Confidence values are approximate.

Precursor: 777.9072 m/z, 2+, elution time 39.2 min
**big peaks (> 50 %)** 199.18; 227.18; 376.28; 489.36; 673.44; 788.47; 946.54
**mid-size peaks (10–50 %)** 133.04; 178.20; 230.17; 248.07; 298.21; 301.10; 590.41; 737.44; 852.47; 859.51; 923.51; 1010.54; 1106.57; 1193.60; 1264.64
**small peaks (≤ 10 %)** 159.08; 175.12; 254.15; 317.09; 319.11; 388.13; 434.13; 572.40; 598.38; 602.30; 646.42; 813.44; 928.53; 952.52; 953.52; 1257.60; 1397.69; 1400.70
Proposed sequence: LLASC[+57.0215]SADM[+15.9949]TIK[+229.1629]
Confidence in the match: 99%
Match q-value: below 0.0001; Taxon: Mus musculus; Measured neutral mass: 1553.800 Da
Peak identities: C(cam) immonium 133.04; int(AS) 159.08; a2+ 199.18; b2+ 227.18; whole tag 230.17; int(SC[+57.0215]) 248.07; b3+ 298.21; int(ASC[+57.0215]-H2O) 301.10; int(ASC[+57.0215]) 319.11; y1+ 376.28; int(C[+57.0215]SAD) 434.13; y2+ 489.36; y3-H2O+ 572.40; y3+ 590.41; y4-CH4SO+ 673.44; y4+ 737.44; y5-CH4SO+ 788.47; y5+ 852.47; y6-CH4SO+ 859.51; y6+ 923.51; y7-CH4SO+ 946.54; y7+ 1010.54; y8-CH4SO+ 1106.57; y9-CH4SO+ 1193.60; y9+ 1257.60; y10-CH4SO+ 1264.64

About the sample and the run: Material from Mus musculus was analysed. The sample: run type: fraction series; material: liver; genotype: Hlcs floxed; time: 24 h fasted; tmt mix: eGFP-injected control and iCre-injected Hlcs liver knockout; fraction: 15. Enzyme used for proteolysis: trypsin. Instrument: Orbitrap Fusion Lumos (fragmentation by HCD).